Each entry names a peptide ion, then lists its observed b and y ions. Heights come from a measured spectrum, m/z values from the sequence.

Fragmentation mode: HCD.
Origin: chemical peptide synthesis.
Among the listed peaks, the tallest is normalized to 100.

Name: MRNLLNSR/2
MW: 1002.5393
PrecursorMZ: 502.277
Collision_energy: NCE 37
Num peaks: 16
175.119 62 y1+
258.142 4 b4++
262.151 15 y2+
288.149 25 b2+
314.684 1 b5++
371.705 1 b6++
376.194 29 y3+
402.192 19 b3+
436.757 14 y7++
489.278 49 y4+
515.276 40 b4+
602.362 36 y5+
628.360 42 b5+
716.405 100 y6+
742.403 33 b6+
829.435 14 b7+

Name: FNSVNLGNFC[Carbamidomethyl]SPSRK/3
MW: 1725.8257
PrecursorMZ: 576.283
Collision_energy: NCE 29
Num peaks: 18
147.113 50 y1+
262.119 39 b2+
349.151 13 b3+
487.299 20 y4+
498.240 7 y8++
526.751 49 y9++
574.331 29 y5+
583.293 41 y10++
640.314 99 y11++
689.848 31 y12++
732.367 7 b7+
733.364 100 y13++
734.361 42 y6+
790.386 45 y14++
881.430 18 y7+
995.473 8 y8+
1052.494 34 y9+
1165.578 6 y10+

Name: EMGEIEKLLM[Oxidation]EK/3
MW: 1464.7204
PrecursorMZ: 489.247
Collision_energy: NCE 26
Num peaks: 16
147.113 3 y1+
268.641 1 y4++
276.155 1 y2+
325.183 1 y5++
389.231 7 y6++
423.191 5 y3+
453.752 9 y7++
510.294 39 y8++
536.275 9 y4+
574.815 5 y9++
603.326 100 y10++
649.359 8 y5+
668.846 6 y11++
777.454 9 y6+
906.496 3 y7+
1019.581 1 y8+

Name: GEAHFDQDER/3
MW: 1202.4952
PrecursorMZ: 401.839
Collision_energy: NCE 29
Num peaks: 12
175.119 34 y1+
187.071 24 b2+
304.162 100 y2+
329.135 1 b6++
395.167 3 b4+
419.188 31 y3+
473.704 27 y7++
509.223 18 y8++
542.236 2 b5+
657.263 6 b6+
662.274 23 y5+
809.342 58 y6+

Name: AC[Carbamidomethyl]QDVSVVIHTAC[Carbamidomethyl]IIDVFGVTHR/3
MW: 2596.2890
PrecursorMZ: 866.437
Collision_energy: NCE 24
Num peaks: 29
175.119 25 y1+
232.075 48 b2+
360.134 10 b3+
413.226 12 y3+
465.743 11 y8++
475.161 30 b4+
522.285 9 y9++
569.315 24 y5+
574.229 25 b5+
661.261 9 b6+
716.384 31 y6+
721.332 19 b13++
777.874 10 b14++
813.414 13 y14++
815.452 21 y7+
834.416 16 b15++
869.956 22 y15++
891.929 11 b16++
919.491 42 y16++
930.479 38 y8+
941.464 11 b17++
969.025 27 y17++
1012.541 100 y18++
1014.998 10 b18++
1043.563 25 y9+
1062.075 24 y19++
1093.043 30 b20++
1119.589 63 y20++
1183.618 54 y21++

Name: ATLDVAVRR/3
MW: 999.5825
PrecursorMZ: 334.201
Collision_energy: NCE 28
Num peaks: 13
173.092 10 b2+
175.119 16 y1+
215.648 1 y3++
251.166 4 y4++
300.701 71 y5++
331.220 1 y2+
358.214 51 y6++
414.756 100 y7++
430.288 3 y3+
465.280 52 y8++
501.326 7 y4+
600.394 4 y5+
715.421 6 y6+

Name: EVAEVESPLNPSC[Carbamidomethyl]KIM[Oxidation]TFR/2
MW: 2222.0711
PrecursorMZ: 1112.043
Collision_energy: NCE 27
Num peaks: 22
175.119 8 y1+
229.118 8 b2+
300.155 22 b3+
429.198 44 b4+
528.266 36 b5+
570.270 10 y4+
657.309 18 b6+
683.354 7 y5+
740.376 36 y12++
744.341 25 b7+
783.892 51 y13++
848.413 22 y14++
897.948 31 y15++
962.469 8 y16++
997.987 34 y17++
1047.522 18 y18++
1068.521 18 b10+
1155.565 100 y9+
1269.608 27 y10+
1479.745 84 y12+
1566.777 41 y13+
1695.819 28 y14+

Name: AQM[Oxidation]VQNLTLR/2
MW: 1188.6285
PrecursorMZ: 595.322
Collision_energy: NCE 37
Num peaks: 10
175.119 68 y1+
200.103 80 b2+
288.203 29 y2+
347.138 35 b3+
389.251 44 y3+
502.335 26 y4+
616.378 80 y5+
744.436 94 y6+
843.505 100 y7+
990.540 39 y8+

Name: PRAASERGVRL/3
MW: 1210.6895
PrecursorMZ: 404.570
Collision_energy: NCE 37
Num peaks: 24
127.584 2 b2++
132.102 18 y1+
163.103 7 b3++
198.621 14 b4++
242.137 11 b5++
254.161 56 b2+
288.203 15 y2+
300.701 27 y5++
306.659 3 b6++
325.198 22 b3+
365.222 6 y6++
384.709 23 b7++
387.271 13 y3+
396.235 54 b4+
408.738 7 y7++
413.220 36 b8++
444.293 100 y4+
462.754 51 b9++
479.775 87 y9++
483.267 57 b5+
540.805 35 b10++
612.310 45 b6+
887.506 3 y8+
924.501 3 b9+

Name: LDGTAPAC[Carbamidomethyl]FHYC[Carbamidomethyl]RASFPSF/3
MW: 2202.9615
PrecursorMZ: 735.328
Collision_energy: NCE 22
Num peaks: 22
166.086 3 y1+
229.118 23 b2+
253.118 2 y2+
286.140 5 b3+
350.171 16 y3+
387.187 4 b4+
458.225 6 b5+
497.239 3 y4+
626.314 3 b7+
636.285 2 y10++
789.834 4 y12++
825.353 3 y13++
873.879 100 y14++
909.398 39 y15++
927.906 2 b16++
959.922 7 y16++
971.440 2 y8+
988.433 47 y17++
1019.949 2 b18++
1045.946 29 y18++
1134.504 3 y9+
1271.563 2 y10+

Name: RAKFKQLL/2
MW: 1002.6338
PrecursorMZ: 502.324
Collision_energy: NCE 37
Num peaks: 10
132.102 37 y1+
228.146 14 b2+
245.186 26 y2+
316.206 71 b5++
356.240 16 b3+
380.235 71 b6++
436.777 59 b7++
503.309 40 b4+
631.404 100 b5+
759.462 47 b6+

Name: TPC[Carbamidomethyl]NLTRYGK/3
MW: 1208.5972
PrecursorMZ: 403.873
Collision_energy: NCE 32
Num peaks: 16
147.113 18 y1+
199.108 10 b2+
204.134 8 y2+
312.677 3 y5++
367.198 7 y3+
369.219 3 y6++
422.211 4 b7++
426.240 15 y7++
506.256 100 y8++
523.299 7 y4+
532.253 6 b9++
554.782 89 y9++
624.346 33 y5+
737.430 20 y6+
851.473 31 y7+
1011.504 22 y8+

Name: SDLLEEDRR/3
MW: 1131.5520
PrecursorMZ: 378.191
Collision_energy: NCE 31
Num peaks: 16
166.114 63 y2++
175.119 48 y1+
203.066 27 b2+
223.627 19 y3++
288.148 23 y4++
316.150 2 b3+
331.220 31 y2+
352.670 37 y5++
409.212 100 y6++
446.247 4 y3+
465.754 84 y7++
523.267 24 y8++
558.277 17 b5+
575.290 2 y4+
687.320 36 b6+
704.332 8 y5+

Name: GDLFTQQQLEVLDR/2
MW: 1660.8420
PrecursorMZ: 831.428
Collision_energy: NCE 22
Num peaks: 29
173.056 1 b2+
175.119 19 y1+
286.140 69 b3+
290.146 59 y2+
403.230 100 y3+
433.208 39 b4+
500.775 1 y8++
502.298 67 y4+
534.256 35 b5+
564.804 8 y9++
615.328 37 y10++
631.341 59 y5+
662.314 26 b6+
688.862 61 y11++
744.425 47 y6+
745.404 32 y12++
790.373 21 b7+
802.918 1 y13++
872.484 49 y7+
918.432 16 b8+
1000.542 63 y8+
1031.516 18 b9+
1128.601 44 y9+
1160.558 16 b10+
1229.648 67 y10+
1259.627 22 b11+
1372.711 11 b12+
1376.717 8 y11+
1487.738 3 b13+